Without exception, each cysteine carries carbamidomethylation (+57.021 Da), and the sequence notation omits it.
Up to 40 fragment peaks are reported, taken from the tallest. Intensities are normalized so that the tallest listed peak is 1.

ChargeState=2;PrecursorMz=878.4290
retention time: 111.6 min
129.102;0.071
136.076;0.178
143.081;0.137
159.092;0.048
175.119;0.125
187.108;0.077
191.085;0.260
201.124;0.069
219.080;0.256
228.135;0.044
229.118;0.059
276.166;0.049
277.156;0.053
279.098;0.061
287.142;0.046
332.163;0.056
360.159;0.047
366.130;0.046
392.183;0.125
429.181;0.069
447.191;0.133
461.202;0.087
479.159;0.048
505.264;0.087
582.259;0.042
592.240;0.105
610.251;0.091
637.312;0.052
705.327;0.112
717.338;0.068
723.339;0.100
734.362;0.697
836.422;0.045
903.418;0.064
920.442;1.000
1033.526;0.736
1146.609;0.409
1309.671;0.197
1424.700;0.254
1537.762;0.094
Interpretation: SMIDYLIWPWFER [very likely]; else SMIDYLLWPWFER [long shot]
The I/L forms fit the peaks equally well.
Formula: C86H118N18O20S | Calculated monoisotopic mass: 1754.8490 Da | Error: -3.2 ppm | Precursor neutral mass: 1754.843 Da
Ions assigned for the leading candidate: 136.076 -> Y immonium; 159.092 -> W immonium; 175.119 -> y1; 191.085 -> a2; 201.124 -> int ID-CO; 219.080 -> b2; 229.118 -> int ID; 277.156 -> int YL; 279.098 -> int DY; 332.163 -> b3; 360.159 -> int MID; 392.183 -> int IDY; 429.181 -> b4-H2O; 447.191 -> b4; 505.264 -> int IDYL; 582.259 -> a5; 592.240 -> b5-H2O; 610.251 -> b5; 637.312 -> y4; 705.327 -> b6-H2O; 717.338 -> y5-NH3; 723.339 -> b6; 734.362 -> y5; 836.422 -> b7; 903.418 -> y6-NH3; 920.442 -> y6; 1033.526 -> y7; 1146.609 -> y8; 1309.671 -> y9; 1424.700 -> y10

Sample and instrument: The sample is from Homo sapiens. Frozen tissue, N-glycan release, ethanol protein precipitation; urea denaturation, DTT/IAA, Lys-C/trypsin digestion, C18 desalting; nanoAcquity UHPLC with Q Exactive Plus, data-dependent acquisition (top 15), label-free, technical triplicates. The sample: material: lung tissue; clinical group: lung adenocarcinoma tumor; method: nanoLC-MS/MS, Q Exactive Plus, data-dependent, label-free. Ions fragmented via HCD.